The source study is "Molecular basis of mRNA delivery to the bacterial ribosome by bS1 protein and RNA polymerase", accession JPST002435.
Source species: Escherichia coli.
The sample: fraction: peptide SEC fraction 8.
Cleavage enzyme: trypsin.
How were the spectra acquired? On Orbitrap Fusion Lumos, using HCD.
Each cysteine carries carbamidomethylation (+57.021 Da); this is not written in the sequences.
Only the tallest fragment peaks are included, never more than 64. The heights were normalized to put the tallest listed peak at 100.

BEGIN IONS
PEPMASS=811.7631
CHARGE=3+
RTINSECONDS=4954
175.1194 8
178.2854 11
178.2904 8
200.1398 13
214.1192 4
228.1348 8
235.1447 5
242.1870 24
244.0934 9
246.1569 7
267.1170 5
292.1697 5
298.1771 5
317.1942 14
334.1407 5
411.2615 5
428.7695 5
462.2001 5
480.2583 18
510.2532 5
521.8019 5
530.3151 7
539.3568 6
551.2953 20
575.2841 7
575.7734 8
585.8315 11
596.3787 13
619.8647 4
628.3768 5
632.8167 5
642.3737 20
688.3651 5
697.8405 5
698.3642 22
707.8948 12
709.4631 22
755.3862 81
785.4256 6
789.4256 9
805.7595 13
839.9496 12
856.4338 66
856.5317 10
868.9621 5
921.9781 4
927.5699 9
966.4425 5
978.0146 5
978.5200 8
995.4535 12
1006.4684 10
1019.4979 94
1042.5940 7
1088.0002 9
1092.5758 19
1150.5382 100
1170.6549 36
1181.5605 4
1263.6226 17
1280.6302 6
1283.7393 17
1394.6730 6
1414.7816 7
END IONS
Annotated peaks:
175.1194: y(1)
246.1569: y(2)
317.1942: y(3)
480.2583: y(4)
551.2953: y(5)
698.3642: y(6)
755.3862: y(7)
856.4338: y(8)
1019.4979: y(9)
510.2532: y(9)^2
1150.5382: y(10)
575.7734: y(10)^2
1263.6226: y(11)
596.3787: b(6)
709.4631: b(7)
856.5317: b(8)
428.7695: b(8)^2
927.5699: b(9)
1042.5940: b(10)
521.8019: b(10)^2
1170.6549: b(11)
585.8315: b(11)^2
1283.7393: b(12)
642.3737: b(12)^2
1414.7816: b(13)
707.8948: b(13)^2
789.4256: b(14)^2
839.9496: b(15)^2
805.7595: precursor-18^3
242.1870: internal LK
244.0934: internal DQ
298.1771: internal PTV
334.1407: internal FAD
411.2615: internal PTVI
462.2001: internal FADQ
Leading candidate: GLKPTVIFADQIMYTGFAYAAR
Confidence in the match: 99%
Intensity explained: 78% | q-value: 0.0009 | Protein: DNA-directed RNA polymerase subunit beta' (rpoC, P0A8T8) | Species: Escherichia coli | Order not fixed by the main ion series: G1-V6